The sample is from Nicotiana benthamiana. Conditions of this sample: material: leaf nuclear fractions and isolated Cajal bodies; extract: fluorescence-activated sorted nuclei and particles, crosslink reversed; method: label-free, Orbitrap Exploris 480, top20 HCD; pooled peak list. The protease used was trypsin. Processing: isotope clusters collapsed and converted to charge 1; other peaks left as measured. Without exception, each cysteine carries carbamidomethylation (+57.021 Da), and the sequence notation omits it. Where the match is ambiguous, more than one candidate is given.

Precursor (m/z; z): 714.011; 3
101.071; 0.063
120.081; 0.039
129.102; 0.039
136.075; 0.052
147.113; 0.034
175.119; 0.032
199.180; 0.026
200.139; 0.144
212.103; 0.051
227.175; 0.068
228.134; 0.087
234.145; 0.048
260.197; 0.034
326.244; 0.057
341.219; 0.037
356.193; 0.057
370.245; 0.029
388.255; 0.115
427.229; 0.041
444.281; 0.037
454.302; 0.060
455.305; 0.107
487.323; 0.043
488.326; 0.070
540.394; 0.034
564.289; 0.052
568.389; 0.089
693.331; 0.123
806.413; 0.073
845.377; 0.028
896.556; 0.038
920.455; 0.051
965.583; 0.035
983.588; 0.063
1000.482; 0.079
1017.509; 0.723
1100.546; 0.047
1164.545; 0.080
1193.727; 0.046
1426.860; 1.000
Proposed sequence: NLQAYN(+0.98)GTLM(+15.99)PNIEQNFR
Certainty: 90%
Modified residues: deamidation on N6 and oxidation on M10 | Elemental formula: C92H142N26O31S | Stretches of unproven order: N1-L2, Y5-L9, Q15-F17
Ion assignments: immonium Q 101.07, immonium F 120.08, immonium Y 136.08, y1 175.12, a2 200.14, internal PN 212.10, b2 228.13, b3 356.19, b4 427.23, y4 564.29, y5 693.33, y6 806.41, b8-H2O 845.38, y7 920.46, y8-NH3 1000.48, y8 1017.51, y9-CH4SO 1100.55, y9 1164.55